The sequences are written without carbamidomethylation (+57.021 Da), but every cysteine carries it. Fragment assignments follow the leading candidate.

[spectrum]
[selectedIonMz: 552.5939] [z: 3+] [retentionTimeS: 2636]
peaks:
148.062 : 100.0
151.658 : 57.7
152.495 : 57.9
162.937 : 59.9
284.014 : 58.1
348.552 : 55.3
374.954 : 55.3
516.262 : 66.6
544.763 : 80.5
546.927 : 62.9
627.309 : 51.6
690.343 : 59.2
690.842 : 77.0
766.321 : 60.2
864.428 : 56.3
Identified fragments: 148.062 is y(1) +E, 627.309 is y(10)^2, 516.262 is b(4), 544.763 is b(9)^2, 690.343 is b(11)^2 +YK, 690.842 is b(11)^2+i
Sequence: DRMLSEAERYKEE
Match probability: 0.90
Modified residues: none
Theoretical neutral mass: 1654.7621 Da
Error: -1.3 ppm
Share of listed intensity explained: 45%
Backbone bonds with an ion: 5 of 12
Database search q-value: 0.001
Precursor neutral mass: 1654.760 Da
Order taken from the database: D1-M3, S5-R9, Y10-K11

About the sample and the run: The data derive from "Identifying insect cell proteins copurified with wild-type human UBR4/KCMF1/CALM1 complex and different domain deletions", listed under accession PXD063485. organism=Trichoplusia ni. Recorded for this sample: strain: High Five cells; material: purified recombinant human UBR4/KCMF1/CALM1 complex with copurified insect proteins; extract: HisTrap affinity and size-exclusion purification. The digesting enzyme was Asp-N. How were the spectra acquired? On Orbitrap Exploris 480, using HCD.